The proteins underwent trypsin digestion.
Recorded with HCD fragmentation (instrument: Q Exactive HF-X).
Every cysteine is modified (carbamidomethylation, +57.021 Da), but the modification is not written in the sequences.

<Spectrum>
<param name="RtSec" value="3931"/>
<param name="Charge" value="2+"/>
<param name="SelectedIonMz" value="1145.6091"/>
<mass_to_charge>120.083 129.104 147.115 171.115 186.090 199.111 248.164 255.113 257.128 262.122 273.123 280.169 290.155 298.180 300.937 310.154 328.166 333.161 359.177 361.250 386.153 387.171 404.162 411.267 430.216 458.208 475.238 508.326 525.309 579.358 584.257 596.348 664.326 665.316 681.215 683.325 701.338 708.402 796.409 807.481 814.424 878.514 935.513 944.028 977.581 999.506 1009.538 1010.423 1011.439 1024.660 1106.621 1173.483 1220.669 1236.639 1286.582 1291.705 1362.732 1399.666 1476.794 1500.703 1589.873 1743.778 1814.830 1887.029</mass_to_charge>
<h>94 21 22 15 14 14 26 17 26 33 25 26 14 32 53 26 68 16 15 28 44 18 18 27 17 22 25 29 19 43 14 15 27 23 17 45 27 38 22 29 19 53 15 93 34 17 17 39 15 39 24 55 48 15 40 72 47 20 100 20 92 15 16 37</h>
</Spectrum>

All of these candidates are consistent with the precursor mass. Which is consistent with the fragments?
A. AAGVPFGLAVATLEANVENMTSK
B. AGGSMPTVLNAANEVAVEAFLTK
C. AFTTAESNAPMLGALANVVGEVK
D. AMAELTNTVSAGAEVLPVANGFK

B - AGGSMPTVLNAANEVAVEAFLTK.

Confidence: 0.99
Marked peaks:
120.083: imm(F)
129.104: y1-H2O
147.115: y1
171.115: int. VA
186.090: b3
199.111: int. PT
248.164: y2
255.113: b4-H2O
257.128: int. NAA
273.123: b4
280.169: int. PTV-H2O
298.180: int. PTV
361.250: y3
386.153: b5-H2O
404.162: b5
411.267: int. PTVL
508.326: y4
525.309: int. PTVLN
579.358: y5
584.257: b7-H2O
596.348: int. PTVLNA
683.325: b8-H2O
701.338: b8
708.402: y6
796.409: b9-H2O
807.481: y7
814.424: b9
878.514: y8
935.513: y18-NH3++
944.028: y18++
977.581: y9
999.506: b11
1009.538: y19++
1106.621: y10
1220.669: y11
1291.705: y12
1362.732: y13
1476.794: y14
1589.873: y15
1887.029: y18